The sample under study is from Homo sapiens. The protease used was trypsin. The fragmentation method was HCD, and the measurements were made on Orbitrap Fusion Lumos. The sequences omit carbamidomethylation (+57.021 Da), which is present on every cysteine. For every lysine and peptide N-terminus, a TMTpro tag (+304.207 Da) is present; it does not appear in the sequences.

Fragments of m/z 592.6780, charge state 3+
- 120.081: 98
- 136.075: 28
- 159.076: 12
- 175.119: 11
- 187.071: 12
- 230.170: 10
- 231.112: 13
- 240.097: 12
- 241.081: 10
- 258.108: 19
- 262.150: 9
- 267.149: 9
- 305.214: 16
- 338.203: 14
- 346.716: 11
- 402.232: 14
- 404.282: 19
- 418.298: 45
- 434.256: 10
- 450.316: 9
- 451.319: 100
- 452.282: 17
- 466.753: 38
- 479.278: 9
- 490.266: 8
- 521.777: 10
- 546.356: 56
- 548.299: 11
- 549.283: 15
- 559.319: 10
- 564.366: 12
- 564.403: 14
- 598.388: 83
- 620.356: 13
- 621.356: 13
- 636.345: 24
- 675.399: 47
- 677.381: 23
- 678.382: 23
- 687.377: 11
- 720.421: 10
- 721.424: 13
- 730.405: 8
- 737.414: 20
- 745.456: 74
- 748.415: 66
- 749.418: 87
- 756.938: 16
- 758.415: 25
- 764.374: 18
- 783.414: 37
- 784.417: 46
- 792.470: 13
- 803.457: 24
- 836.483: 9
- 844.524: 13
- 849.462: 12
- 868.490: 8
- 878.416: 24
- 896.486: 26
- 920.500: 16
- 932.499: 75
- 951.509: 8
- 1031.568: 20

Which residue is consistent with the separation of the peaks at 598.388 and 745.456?
It works out to 147.068, which fits phenylalanine (F) (residue mass 147.068).

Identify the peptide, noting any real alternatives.
LQEQEVFFK
Confidence: confident, 99%

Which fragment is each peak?
y1 451.32, y2 598.39, y3 745.46, y4 844.52, b1 418.30, b2 546.36, b3 675.40, b4 803.46, b5 932.50, b6 1031.57, int. QE-18 240.10, int. QE 258.11, imm(F) 120.08, cleaved tag 305.21

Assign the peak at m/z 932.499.
The ion b5 accounts for m/z 932.499: the first 5 residues (LQEQE), charge 1+.